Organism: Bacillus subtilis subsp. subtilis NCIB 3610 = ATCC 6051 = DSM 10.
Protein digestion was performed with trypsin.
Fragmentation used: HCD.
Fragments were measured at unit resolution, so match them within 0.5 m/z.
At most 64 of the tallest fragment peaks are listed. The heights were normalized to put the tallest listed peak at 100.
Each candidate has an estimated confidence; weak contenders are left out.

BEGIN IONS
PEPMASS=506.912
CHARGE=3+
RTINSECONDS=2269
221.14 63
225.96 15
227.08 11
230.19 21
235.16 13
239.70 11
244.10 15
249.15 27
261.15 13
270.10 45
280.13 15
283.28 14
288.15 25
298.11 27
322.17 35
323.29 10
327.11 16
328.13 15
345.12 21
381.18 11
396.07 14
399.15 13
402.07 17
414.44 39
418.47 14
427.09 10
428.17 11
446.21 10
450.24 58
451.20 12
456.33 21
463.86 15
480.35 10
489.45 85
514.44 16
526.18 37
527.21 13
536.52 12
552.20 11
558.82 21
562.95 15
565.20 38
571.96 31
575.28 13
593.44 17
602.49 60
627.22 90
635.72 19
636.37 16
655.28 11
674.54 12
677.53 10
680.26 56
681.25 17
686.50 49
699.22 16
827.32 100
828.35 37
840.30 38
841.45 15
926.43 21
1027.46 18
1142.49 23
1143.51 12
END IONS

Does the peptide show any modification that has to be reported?
No, none.

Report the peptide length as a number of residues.
Residue count: 12.

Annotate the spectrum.
450.24 → y3
565.20 → y4
283.28 → y4^2
680.26 → y5
827.32 → y6
414.44 → y6^2
926.43 → y7
463.86 → y7^2
1027.46 → y8
514.44 → y8^2
1142.49 → y9
571.96 → y9^2
635.72 → y10^2
686.50 → y11^2
249.15 → b2
575.28 → b5-H2O
526.18 → b9-H2O^2
221.14 → a2
451.20 → y3 isotope
681.25 → y5 isotope
828.35 → y6 isotope
1143.51 → y9 isotope

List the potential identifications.
FTQDTVFDDFRK
Confidence in the match: 99%
Lower-ranked matches: -

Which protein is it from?
Uncharacterized oxidoreductase YccK (yccK, P46905), residues 217 to 228.

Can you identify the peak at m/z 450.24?
The ion y3 accounts for m/z 450.24: the last 3 residues (FRK), charge 1+.

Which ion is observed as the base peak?
The peak at m/z 827.32 comes from y6, that is, the last 6 residues (FDDFRK), charge 1+.